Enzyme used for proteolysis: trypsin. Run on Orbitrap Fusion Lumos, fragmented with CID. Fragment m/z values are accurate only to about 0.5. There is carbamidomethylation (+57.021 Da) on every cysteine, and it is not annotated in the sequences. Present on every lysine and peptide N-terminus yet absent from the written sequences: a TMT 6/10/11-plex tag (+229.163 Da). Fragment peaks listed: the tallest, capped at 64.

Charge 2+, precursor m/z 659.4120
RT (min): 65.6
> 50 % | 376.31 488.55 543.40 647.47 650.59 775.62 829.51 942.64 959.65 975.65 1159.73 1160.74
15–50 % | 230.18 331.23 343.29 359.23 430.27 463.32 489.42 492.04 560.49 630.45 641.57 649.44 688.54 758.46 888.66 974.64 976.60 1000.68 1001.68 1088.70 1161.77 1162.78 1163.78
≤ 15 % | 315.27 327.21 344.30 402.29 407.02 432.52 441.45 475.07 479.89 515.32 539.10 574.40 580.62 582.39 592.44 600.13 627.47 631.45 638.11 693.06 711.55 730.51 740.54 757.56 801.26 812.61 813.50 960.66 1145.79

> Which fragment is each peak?
331.23 (a(1)); 359.23 (b(1)); 376.31 (y(1)); 402.29 (a(2)); 430.27 (b(2)); 489.42 (y(2)); 515.32 (a(3)); 543.40 (b(3)); 560.49 (y(3)); 630.45 (b(4)); 631.45 (b(4) 13C); 650.59 (prec-H2O++); 688.54 (y(4)); 730.51 (a(5)); 740.54 (b(5)-H2O); 757.56 (y(5)-H2O); 758.46 (b(5)); 775.62 (y(5)); 812.61 (b(6)-NH3); 829.51 (b(6)); 888.66 (y(6)); 942.64 (b(7)); 959.65 (y(7)); 960.66 (y(7) 13C)

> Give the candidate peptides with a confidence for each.
EALSQALK (confidence 0.99)